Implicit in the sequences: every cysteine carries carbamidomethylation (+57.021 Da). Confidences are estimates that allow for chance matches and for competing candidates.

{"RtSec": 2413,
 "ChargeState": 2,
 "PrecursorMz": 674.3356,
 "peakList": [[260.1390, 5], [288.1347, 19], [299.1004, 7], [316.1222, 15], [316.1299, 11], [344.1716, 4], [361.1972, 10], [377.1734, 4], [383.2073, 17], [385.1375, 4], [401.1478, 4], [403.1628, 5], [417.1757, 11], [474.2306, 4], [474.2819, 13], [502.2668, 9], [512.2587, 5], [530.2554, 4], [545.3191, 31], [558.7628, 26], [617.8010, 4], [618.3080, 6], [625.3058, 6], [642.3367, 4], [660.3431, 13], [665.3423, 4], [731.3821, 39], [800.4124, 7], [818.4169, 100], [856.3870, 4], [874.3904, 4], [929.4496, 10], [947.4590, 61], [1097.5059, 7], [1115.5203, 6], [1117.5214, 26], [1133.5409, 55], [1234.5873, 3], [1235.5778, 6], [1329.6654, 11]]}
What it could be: {"LTWESADAIWR": "99%"}
PTMs: none; Theoretical neutral mass: 1346.6619 Da; Precursor mass error: -3.9 ppm; Intensity explained: 85%; Bond coverage: 9 of 10; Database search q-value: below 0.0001; Protein match: Ubiquinone biosynthesis protein COQ9 (CCNA_03405, A0A0H3CD66); Location: 137-147; Taxon: Caulobacter vibrioides; Order not fixed by the main ion series: W10-R11
Matched peaks: internal-TW-CO 260.1390; internal-TW 288.1347; internal-WE 316.1299; y2-NH3 344.1716; y2 361.1972; b3-H2O 383.2073; internal-WES 403.1628; internal-TWE 417.1757; y8^2 474.2306; y3 474.2819; a4 502.2668; b4-H2O 512.2587; b4 530.2554; y4 545.3191; y9-NH3^2 558.7628; y10^2 617.8010; y10^2 isotope 618.3080; y5-H2O 642.3367; y5 660.3431; precursor-H2O^2 665.3423; y6 731.3821; y7-H2O 800.4124; y7 818.4169; b8-H2O 856.3870; b8 874.3904; y8-H2O 929.4496; y8 947.4590; y9-H2O 1115.5203; y9 1133.5409; y10 1234.5873

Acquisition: Sampled organism(s): Caulobacter vibrioides NA1000. Sample conditions: strain: NA1000; material: whole cells. Protease: trypsin. The experiment used timsTOF Pro as its mass spectrometer.